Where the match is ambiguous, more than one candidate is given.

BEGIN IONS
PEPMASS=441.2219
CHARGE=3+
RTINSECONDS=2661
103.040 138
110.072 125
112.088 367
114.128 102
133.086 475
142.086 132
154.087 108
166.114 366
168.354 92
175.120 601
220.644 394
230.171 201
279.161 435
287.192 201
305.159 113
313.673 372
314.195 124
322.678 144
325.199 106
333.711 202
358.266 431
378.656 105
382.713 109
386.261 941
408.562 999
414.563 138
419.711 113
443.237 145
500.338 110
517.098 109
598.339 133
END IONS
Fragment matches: 175.120 is y1, 166.114 is y2^2, 279.161 is y4^2, 287.192 is b1, 386.261 is b2, 598.339 is b4, 314.195 is y2-17, 443.237 is y3-17, 313.673 is y5-98^2, 419.711 is y7-98^2, 358.266 is a2, 408.562 is prec-98^3, 112.088 is Imm-R-17, 230.171 is whole tag
Likeliest peptide: (tmt)-GVPDS(ph)PERR - 0.99
Chemical formula: C49[13C]4H90N16[15N]O20P
Theoretical neutral mass: 1320.6390 Da
Intensity explained: 67%
Backbone bonds with an ion: 6 of 8
Protein's organism: Mus musculus
Precursor neutral mass: 1320.644 Da

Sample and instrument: The biological source of the sample is Mus musculus. Conditions of this sample: method: TMT labelled, phosphopeptide enrichment, LC-MS/MS. Enzyme: trypsin. MS2 fragmentation method: HCD.